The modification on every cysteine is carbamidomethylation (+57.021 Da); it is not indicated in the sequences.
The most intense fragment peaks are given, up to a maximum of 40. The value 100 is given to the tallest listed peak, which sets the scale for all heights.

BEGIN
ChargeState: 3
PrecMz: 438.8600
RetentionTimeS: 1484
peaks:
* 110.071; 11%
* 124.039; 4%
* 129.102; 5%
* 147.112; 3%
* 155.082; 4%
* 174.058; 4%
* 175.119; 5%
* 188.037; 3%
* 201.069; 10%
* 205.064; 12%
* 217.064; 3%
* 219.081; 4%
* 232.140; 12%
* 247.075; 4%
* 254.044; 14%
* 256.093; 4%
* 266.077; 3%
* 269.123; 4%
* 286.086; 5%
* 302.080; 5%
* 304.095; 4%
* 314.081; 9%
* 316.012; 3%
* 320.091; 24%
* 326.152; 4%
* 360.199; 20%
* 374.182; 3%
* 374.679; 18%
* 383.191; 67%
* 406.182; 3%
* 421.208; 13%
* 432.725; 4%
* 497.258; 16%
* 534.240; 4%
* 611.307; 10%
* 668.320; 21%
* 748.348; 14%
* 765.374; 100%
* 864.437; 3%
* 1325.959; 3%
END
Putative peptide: MDGM[Oxidation]VPGNHQGR
Estimated confidence: moderate
Next best: M[Oxidation]DGMVPGNHQGR (very low)
These differ only in where the modification sits.
From protein: Exonuclease 3'-5' domain-containing protein 2 (EXD2, Q9NVH0); Species: Homo sapiens
Fragment annotation, assuming the first: immonium H 110.07; PG internal 155.08; y1 175.12; GM[Oxidation] internal 205.06; a2 219.08; y2 232.14; b2 247.08; PGN internal 269.12; b3-H2O 286.09; b3 304.10; DGM[Oxidation] internal 320.09; y6-NH3++ 326.15; y3 360.20; y7-NH3++ 374.68; y7++ 383.19; PGNH internal 406.18; y8++ 432.73; y4 497.26; PGNHQ internal 534.24; y5 611.31; y6 668.32; y7-NH3 748.35; y7 765.37; y8 864.44

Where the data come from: The sample was obtained from Homo sapiens. The digestion used trypsin. How were the ions fragmented? By HCD.